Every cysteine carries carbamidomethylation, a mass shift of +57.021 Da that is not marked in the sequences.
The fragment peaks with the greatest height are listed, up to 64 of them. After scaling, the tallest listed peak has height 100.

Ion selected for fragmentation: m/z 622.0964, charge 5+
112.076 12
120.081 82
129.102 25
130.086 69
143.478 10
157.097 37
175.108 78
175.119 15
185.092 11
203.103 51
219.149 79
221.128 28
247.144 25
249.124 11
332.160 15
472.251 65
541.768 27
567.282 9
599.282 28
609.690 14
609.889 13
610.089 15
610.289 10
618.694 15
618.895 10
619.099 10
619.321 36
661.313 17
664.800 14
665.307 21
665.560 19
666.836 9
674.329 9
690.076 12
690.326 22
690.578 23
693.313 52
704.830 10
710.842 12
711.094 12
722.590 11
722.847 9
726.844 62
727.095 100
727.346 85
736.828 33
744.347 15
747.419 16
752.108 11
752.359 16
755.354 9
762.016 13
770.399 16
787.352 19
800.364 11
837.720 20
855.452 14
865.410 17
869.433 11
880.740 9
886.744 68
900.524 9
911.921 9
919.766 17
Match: TTFVFLDHLKDTDTSGMDSTM[Oxidation]KFPAER
Conf.: 0.98
Other candidates: -
PTMs: oxidation on M21 | Chemical formula: C135H208N34O46S2 | Error: +1.1 ppm | Explained intensity: 55% | Organism: Caenorhabditis elegans | Neutral mass: 3105.446 Da
Labelled peaks: 175.119 -> y1 +R, 472.251 -> y4 +PAE, 619.321 -> y5 +F, 747.419 -> y6 +K, 541.768 -> y9++ +STM[Oxidation], 599.282 -> y10++ +D, 664.800 -> y11++ +M, 693.313 -> y12++ +G, 736.828 -> y13++ +S, 787.352 -> y14++ +T, 837.720 -> y22+++, 886.744 -> y23+++ +F, 919.766 -> y24+++ +V, 203.103 -> b2 +TT, 567.282 -> y10-CH4SO++, 661.313 -> y12-CH4SO++, 704.830 -> y13-CH4SO++, 755.354 -> y14-CH4SO++, 185.092 -> b2-H2O, 332.160 -> b3-H2O, 175.108 -> a2, 618.694 -> parent-NH3^5, 219.149 -> int(FV-CO), 221.128 -> int(TF-CO), 247.144 -> int(FV), 249.124 -> int(TF), 120.081 -> immonium F, 618.895 -> parent-NH3^5 isotope, 619.099 -> parent-NH3^5 2nd isotope, 665.307 -> y11++ isotope

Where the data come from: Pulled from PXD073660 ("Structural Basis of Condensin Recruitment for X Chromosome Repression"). The sample was taken from Caenorhabditis elegans. Sample conditions: treatment: BS3 cross-linking; dose: 0.5 mM BS3; extract: in-gel trypsin digest of cross-linked bands. Enzyme used for proteolysis: trypsin. Spectra from Orbitrap Ascend.